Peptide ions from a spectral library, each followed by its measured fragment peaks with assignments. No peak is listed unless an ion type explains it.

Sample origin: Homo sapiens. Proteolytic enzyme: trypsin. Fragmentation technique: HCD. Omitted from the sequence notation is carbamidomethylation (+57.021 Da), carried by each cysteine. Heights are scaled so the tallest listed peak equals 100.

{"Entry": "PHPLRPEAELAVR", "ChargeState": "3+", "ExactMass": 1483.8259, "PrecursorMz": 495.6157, "ions": [[110.0714, 8, "imm H"], [175.1187, 3, "y1"], [207.1238, 6, "a2"], [235.1186, 26, "b2"], [367.2441, 2, "PLR internal"], [458.3090, 2, "y4"], [463.2643, 6, "y12^3"], [577.3388, 1, "y10^2"], [617.3526, 3, "y11-NH3^2"], [625.8633, 100, "y11^2"], [658.3854, 1, "y6"], [694.3923, 4, "y12^2"], [884.4811, 6, "y8"]]}
How sure: firm

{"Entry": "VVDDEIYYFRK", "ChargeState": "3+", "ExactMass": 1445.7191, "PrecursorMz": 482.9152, "ions": [[102.0554, 22, "imm E"], [120.0811, 67, "imm F"], [129.1025, 63, "y1-H2O"], [130.0864, 42, "y1-NH3"], [136.0759, 100, "imm Y"], [147.1129, 64, "y1"], [171.1493, 83, "a2"], [199.1447, 14, "b2"], [203.0662, 13, "DD-CO internal"], [231.0610, 46, "DD internal"], [245.0770, 20, "DE internal"], [360.1043, 63, "DDE internal"], [450.2836, 16, "y3"], [613.3460, 42, "y4"], [624.7945, 14, "y9^2"], [776.4092, 86, "y5"], [889.4915, 20, "y6"]]}
How sure: firm

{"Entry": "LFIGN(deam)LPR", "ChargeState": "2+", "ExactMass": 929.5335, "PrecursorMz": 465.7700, "ions": [[120.0808, 46, "imm F"], [158.0925, 1, "y1-NH3"], [175.1177, 7, "y1"], [233.1644, 77, "a2"], [255.1453, 12, "y2-NH3"], [261.1592, 33, "b2"], [272.1699, 7, "y2"], [286.1394, 2, "IGN(deam) internal"], [385.2549, 43, "y3"], [500.2784, 7, "y4"], [557.3029, 64, "y5"], [653.3596, 2, "y6-NH3"], [670.3868, 100, "y6"], [817.4575, 18, "y7"]]}
How sure: good

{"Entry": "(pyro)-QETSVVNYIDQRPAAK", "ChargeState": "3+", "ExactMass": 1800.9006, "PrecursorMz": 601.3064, "ions": [[136.0755, 10, "imm Y"], [147.1125, 6, "y1"], [159.1126, 8, "SV-CO internal"], [187.1076, 5, "SV internal"], [213.0867, 6, "a2"], [214.1182, 21, "VN internal"], [241.0814, 14, "b2"], [250.1180, 15, "NY-CO internal"], [278.1130, 10, "NY internal"], [335.7029, 10, "y6^2"], [342.1291, 21, "b3"], [377.1813, 15, "VNY internal"], [386.2391, 11, "y4"], [411.1504, 42, "b4-H2O"], [429.1609, 9, "b4"], [449.7579, 7, "y8^2"], [510.2186, 18, "b5-H2O"], [531.2897, 24, "y9^2"], [579.7980, 8, "y10-NH3^2"], [588.3116, 54, "y10^2"], [629.3329, 9, "y11-NH3^2"], [637.8456, 100, "y11^2"], [670.3985, 39, "y6"], [687.3802, 26, "y12^2"], [730.8953, 20, "y13^2"], [785.4245, 43, "y7"], [898.5084, 30, "y8"], [1061.5707, 19, "y9"], [1175.6156, 11, "y10"]]}
How sure: firm

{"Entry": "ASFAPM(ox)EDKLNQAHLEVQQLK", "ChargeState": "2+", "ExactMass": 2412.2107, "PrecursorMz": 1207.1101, "ions": [[110.0717, 12, "imm H"], [120.0806, 16, "imm F"], [288.1346, 20, "b3-H2O"], [306.1451, 17, "b3"], [377.1819, 9, "b4"], [380.1912, 14, "HLE internal"], [388.2557, 11, "y3"], [489.1642, 12, "PM(ox)ED internal"], [516.3099, 15, "y4"], [615.3787, 19, "y5"], [744.4277, 13, "y6"], [857.5159, 12, "y7"], [987.0231, 37, "y17-CH4SO^2"], [994.5712, 16, "y8"], [1010.5217, 8, "y17-NH3^2"], [1019.0221, 36, "y17^2"], [1065.6089, 10, "y9"], [1175.1105, 100, "precursor-CH4SO^2"], [1176.6299, 8, "y10-NH3"], [1198.1229, 13, "precursor-H2O^2"], [1198.6039, 11, "precursor-NH3^2"], [1199.1001, 22, "precursor-NH3^2 13C"], [1307.7041, 12, "y11"], [1420.7823, 10, "y12"]]}
How sure: firm